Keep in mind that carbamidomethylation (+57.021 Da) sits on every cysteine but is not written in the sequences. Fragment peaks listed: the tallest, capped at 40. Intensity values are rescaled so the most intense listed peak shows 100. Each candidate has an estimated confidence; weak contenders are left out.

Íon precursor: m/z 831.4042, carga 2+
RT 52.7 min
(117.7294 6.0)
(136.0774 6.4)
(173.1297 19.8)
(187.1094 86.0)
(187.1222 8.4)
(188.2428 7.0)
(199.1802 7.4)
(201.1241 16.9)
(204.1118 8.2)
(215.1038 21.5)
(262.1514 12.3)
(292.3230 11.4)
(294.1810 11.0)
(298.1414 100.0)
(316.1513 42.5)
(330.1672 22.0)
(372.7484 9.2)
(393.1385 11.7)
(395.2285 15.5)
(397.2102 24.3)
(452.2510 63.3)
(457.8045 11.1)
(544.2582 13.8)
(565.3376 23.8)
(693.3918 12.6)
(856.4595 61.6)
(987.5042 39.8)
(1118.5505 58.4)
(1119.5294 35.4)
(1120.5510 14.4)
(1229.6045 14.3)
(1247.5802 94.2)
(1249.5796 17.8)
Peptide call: N(deam)VTVEMMYQIGTFK
Probability: 99%
Mods: deamidation on N1; Formula: C74H116N16O23S2; Calculated monoisotopic mass: 1660.7841 Da; Intensity explained: 83%; Bonds covered: 11 of 13; Protein's organism: Homo sapiens; Measured neutral mass: 1660.794 Da
Annotation:
- 298.1414: b3-18
- 1247.5802: y10
- 187.1094: a2
- 452.2510: y4
- 856.4595: y7
- 1118.5505: y9
- 316.1513: b3
- 987.5042: y8
- 397.2102: b4-18
- 565.3376: y5
- 330.1672: internal TVE
- 215.1038: b2
- 173.1297: internal VT-28
- 1249.5796: b11-18
- 201.1241: internal VT
- 395.2285: y3
- 544.2582: b5
- 693.3918: y6
- 294.1810: y2
- 136.0774: immonium Y

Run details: Sample: Homo sapiens. Proteins were subjected to digestion with trypsin. Dissociation method: HCD.